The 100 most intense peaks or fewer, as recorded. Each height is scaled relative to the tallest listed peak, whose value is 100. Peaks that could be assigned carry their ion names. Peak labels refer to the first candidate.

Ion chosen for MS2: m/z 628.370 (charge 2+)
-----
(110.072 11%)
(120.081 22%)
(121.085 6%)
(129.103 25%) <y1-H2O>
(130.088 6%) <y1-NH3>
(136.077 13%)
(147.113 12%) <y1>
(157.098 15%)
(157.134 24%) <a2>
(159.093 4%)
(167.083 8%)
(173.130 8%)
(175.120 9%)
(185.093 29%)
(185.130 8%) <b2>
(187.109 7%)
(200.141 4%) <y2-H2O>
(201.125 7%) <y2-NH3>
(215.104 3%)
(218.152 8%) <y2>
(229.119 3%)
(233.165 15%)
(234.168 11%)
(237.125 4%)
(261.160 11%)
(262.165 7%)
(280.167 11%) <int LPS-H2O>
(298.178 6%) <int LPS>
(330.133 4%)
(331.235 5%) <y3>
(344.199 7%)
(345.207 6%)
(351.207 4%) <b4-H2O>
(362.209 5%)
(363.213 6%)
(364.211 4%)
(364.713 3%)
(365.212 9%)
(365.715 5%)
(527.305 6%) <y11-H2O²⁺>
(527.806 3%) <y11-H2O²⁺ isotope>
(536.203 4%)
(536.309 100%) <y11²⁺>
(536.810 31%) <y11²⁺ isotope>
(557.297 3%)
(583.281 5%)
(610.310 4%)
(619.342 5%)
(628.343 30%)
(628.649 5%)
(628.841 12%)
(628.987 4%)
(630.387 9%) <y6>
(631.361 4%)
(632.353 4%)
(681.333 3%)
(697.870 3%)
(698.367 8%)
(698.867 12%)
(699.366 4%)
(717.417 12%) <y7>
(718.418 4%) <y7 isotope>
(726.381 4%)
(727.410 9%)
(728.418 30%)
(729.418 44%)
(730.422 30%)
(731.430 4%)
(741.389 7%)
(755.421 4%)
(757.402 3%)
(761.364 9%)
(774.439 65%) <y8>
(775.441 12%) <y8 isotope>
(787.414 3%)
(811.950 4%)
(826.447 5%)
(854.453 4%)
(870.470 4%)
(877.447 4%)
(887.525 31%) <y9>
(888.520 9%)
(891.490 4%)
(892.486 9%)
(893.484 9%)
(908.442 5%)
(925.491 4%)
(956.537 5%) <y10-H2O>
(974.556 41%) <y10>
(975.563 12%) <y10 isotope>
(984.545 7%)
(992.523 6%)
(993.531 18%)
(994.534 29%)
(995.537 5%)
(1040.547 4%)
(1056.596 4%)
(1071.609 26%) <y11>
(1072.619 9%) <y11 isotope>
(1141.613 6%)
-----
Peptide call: ALPSIGSGEILAK (confident)
Modified residues: none
Chemical formula: C56H98N14O18
Theoretical neutral mass: 1254.7184 Da
Bonds covered: 9 of 12
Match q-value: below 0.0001
Protein match: Alcohol dehydrogenase GroES-like domain protein (DEACI_1568, A0A8S0Y2J9)
Protein positions: 18-30
Protein's organism: Acididesulfobacillus acetoxydans
Precursor neutral mass: 1254.725 Da
Stretches of unproven order: A1-L2, G8-I10

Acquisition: Source organism: Acididesulfobacillus acetoxydans. Conditions of this sample: strain: DSM 29876; material: cells; medium: anoxic basal medium with glycerol and yeast extract; time: mid-exponential phase; treatment: nitrate as electron acceptor (20 mM nitrate). Protein cleavage by trypsin. Setup: Orbitrap Exploris 480, HCD.